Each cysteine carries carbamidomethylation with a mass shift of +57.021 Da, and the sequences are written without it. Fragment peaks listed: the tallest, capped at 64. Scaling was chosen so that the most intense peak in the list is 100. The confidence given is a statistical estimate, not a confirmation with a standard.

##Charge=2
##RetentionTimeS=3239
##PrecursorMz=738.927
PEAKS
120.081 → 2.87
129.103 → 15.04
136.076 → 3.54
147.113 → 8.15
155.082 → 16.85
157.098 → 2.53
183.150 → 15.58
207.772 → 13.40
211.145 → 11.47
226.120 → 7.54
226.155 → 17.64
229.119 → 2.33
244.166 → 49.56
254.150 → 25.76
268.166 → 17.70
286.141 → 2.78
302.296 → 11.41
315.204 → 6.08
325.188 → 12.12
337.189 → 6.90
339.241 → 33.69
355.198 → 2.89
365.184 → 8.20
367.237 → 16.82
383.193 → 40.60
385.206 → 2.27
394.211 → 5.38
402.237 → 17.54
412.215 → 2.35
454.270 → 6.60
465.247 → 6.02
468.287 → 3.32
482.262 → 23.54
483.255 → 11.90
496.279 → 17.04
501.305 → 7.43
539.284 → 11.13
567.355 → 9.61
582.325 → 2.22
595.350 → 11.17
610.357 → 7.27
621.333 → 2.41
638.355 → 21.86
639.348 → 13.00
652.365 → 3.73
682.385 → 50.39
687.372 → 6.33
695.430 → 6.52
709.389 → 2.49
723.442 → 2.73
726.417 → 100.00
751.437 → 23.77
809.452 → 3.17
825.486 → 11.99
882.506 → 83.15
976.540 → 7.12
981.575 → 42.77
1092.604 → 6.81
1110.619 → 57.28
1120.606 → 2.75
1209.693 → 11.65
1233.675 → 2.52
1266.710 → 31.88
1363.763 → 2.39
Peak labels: y1 +K 147.11; y7 825.49; y8 +G 882.51; y9 +V 981.58; y10 +E 1110.62; y11 +R 1266.71; y12 +P 1363.76; y12^2+ 682.39; b2 +IP 211.15; b4 +RE 496.28; b5 +V 595.35; b6 +G 652.37; y1-H2O 129.10; y10-H2O 1092.60; a2 183.15; EVG internal 286.14
Rank 1: IPREVGEHLVSIK
Conf.: very strong, 98%
Mods: none
Elemental formula: C66H113N19O19
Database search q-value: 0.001
From protein: Filamin-B (FLNB, O75369)
Measured neutral mass: 1475.839 Da

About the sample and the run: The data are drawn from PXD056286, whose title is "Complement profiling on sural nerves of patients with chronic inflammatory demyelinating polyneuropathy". The sample was taken from Homo sapiens. Recorded for this sample: material: sural nerve. Proteins were cut into peptides with trypsin. MS2 spectra: HCD, acquired on Q Exactive HF.